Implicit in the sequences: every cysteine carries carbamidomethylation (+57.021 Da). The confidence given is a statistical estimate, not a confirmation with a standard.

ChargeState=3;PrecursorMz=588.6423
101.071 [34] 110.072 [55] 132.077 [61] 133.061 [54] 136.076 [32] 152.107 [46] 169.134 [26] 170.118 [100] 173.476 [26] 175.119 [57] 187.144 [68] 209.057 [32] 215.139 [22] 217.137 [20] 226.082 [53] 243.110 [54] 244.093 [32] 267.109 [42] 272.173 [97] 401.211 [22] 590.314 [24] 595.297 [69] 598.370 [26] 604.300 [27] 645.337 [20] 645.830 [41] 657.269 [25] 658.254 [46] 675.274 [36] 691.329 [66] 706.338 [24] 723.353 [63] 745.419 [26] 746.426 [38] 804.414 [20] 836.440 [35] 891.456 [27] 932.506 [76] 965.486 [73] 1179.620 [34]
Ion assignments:
| m/z | ion |
|---|---|
| 175.119 | y1 +R |
| 272.173 | y2 +P |
| 401.211 | y3 +E |
| 595.297 | y5 +GH |
| 723.353 | y6 +Q |
| 836.440 | y7 +I |
| 965.486 | y8 +E |
| 1179.620 | y9 +K(hib) |
| 590.314 | y9++ |
| 243.110 | b2 +NQ |
| 706.338 | y6-NH3 |
| 645.337 | y10-H2O++ |
| 645.830 | y10-NH3++ |
| 226.082 | b2-NH3 |
| 187.144 | TL-CO internal |
| 215.139 | TL internal |
| 267.109 | HE internal |
| 101.071 | immonium Q |
| 110.072 | immonium H |
Proposed sequence: NQTLQK(hib)EIQGHEPR
Estimated probability: 90%
PTMs: hydroxyisobutyrylation on K6
Molecular formula: C74H122N24O26
Monoisotopic mass: 1762.8962 Da
Mass error: +5.0 ppm
Backbone bonds with an ion: 9 of 13
Protein: Spectrin beta chain (Sptbn2, Q68FG2)
Organism: Mus musculus

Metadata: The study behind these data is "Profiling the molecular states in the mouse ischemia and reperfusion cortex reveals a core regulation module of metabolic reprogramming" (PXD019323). Organism(s): Mus musculus. Brain tissue lysed in 8 M urea, reduced, alkylated, trypsin digested; lactylpeptides enriched with pan anti-lactyllysine antibody beads; nanoLC (EASY-nLC 1000, 15 cm C18) on Q Exactive Plus, DDA top 12. enzyme=trypsin. Fragment spectra were generated by HCD and measured on Q Exactive Plus.